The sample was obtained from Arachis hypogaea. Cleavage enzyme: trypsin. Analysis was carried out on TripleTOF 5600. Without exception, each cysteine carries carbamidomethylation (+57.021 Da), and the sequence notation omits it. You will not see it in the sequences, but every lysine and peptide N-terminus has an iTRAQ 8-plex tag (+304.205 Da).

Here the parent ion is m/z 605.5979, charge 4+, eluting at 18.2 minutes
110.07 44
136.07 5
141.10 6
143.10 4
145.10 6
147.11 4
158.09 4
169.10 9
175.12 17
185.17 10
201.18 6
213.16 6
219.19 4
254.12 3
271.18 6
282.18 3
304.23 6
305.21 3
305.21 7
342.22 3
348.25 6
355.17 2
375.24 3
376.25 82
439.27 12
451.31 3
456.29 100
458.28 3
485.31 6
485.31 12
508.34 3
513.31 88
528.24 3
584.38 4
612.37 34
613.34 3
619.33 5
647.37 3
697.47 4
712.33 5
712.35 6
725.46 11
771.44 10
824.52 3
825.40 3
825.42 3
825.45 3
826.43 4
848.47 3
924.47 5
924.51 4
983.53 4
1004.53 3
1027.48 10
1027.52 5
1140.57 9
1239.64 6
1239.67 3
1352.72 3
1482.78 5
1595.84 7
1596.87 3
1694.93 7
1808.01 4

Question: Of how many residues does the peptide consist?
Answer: The peptide has 20 residues.

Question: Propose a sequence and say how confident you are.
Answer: AHVIVIGATNRPN(+0.98)SIDPALR (very likely, 85%); else AHVIVIGATN(+0.98)RPNSIDPALR (long shot, 10%)
Same sequence; the site is what is uncertain.

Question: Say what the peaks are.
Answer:
456.29 y4+
513.31 b2+
376.25 b1+
110.07 immonium H
612.37 b3+
175.12 y1+
439.27 y4-NH3+
485.31 a2+
725.46 b4+
771.44 y7+
185.17 internal-VI-CO
169.10 internal-PA
1694.93 y16+
1595.84 y15+
141.10 internal-PA-CO
271.18 y2-NH3+
213.16 internal-VI
348.25 a1+
1482.78 y14+
697.47 a4+
983.53 y9+
584.38 a3+
1808.01 y17+
158.09 y1-NH3+
342.22 y3-NH3+
824.52 b5+

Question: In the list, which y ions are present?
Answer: y1, y4, y7, y9, y14, y15, y16 and y17.